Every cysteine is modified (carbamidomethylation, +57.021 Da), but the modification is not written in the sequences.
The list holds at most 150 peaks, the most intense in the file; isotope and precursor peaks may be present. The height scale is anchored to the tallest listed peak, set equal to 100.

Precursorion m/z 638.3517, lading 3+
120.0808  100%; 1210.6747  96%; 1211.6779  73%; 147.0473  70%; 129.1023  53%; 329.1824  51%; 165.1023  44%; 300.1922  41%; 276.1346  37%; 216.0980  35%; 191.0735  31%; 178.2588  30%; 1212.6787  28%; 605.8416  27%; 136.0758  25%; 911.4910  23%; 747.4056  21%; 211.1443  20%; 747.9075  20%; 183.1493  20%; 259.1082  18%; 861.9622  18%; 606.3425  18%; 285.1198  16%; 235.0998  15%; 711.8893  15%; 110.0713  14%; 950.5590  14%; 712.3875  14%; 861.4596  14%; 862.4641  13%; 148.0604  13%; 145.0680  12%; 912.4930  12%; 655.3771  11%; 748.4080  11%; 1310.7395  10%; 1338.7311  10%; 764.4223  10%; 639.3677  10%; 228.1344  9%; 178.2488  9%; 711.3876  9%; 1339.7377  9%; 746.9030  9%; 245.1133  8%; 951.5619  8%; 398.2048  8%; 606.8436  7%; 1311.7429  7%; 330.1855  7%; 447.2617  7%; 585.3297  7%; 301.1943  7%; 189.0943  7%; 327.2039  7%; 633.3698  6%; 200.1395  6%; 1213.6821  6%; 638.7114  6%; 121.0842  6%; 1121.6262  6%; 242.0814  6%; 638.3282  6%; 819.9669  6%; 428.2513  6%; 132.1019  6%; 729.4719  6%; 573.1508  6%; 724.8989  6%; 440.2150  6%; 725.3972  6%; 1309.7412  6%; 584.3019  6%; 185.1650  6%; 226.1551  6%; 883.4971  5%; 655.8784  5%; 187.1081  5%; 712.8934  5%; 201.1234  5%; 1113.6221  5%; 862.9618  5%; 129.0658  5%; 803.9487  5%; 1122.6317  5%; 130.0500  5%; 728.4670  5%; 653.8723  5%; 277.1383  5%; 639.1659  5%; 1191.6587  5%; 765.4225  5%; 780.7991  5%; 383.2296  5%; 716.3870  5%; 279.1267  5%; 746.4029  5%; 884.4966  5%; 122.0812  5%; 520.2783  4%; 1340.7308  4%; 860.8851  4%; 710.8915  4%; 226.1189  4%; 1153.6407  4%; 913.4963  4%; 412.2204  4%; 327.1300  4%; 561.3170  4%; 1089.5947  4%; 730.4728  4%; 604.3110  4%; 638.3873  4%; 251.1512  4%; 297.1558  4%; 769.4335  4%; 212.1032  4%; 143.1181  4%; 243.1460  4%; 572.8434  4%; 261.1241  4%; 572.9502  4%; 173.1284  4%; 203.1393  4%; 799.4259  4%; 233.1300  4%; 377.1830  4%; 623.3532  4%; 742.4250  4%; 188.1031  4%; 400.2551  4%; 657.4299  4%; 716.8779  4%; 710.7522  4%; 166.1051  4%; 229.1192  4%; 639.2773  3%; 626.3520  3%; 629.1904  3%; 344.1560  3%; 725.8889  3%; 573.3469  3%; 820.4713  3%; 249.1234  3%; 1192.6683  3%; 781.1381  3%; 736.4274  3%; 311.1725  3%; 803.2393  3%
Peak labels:
y2 +LA 203.1393
y3 +P 300.1922
y4 +F 447.2617
y8 950.5590
y9 +Y 1113.6221
y10 +P 1210.6747
y10²⁺ 605.8416
y11 +V 1309.7412
y11²⁺ 655.3771
y15²⁺ 883.4971
b2 +FQ 276.1346
b3 +T 377.1830
b5 +NL 604.3110
b2-NH3 259.1082
b12-H2O²⁺ 724.8989
int. TNL-H2O 311.1725
int. NLV 327.2039
int. TNL 329.1824
int. QTN 344.1560
int. TNLV 428.2513
int. PYPRIH 764.4223
imm(H) 110.0713
imm(F) 120.0808
imm(Y) 136.0758
imm(F) M+1 121.0842
b2 M+1 277.1383
y3 M+1 301.1943
int. TNL M+1 330.1855
y10²⁺ M+1 606.3425
y10²⁺ M+2 606.8436
y11²⁺ M+1 655.8784
b12-H2O²⁺ M+1 725.3972
int. PYPRIH M+1 765.4225
y8 M+1 951.5619
y10 M+1 1211.6779
y10 M+2 1212.6787
y10 M+3 1213.6821
Rank 1: FQTNLVPYPRIHFPLA (99%)
Modifications: none
Calculated mass: 1912.0359 Da
Precursor mass error: -1.4 ppm
Order not fixed by the main ion series: N4-L5, P9-H12, L15-A16

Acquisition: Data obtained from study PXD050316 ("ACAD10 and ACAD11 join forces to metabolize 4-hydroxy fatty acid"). Taxon: Homo sapiens. The study examines how ACAD10 and ACAD11 metabolize 4-hydroxy fatty acids and how ACAD10 is internally cleaved during maturation. This dataset contains proteomic analysis of HA-tagged ACAD10 pulled down from HepG2 cells, used to map the internal cleavage site of ACAD10 by searching with trypsin or GluC (semi-specific) digestion settings. Recorded for this sample: material: cell lysate affinity pull-down; extract: anti-HA pull-down. The digest was prepared with Glu-C. Mass spectrometer Orbitrap Fusion Lumos, fragmentation HCD.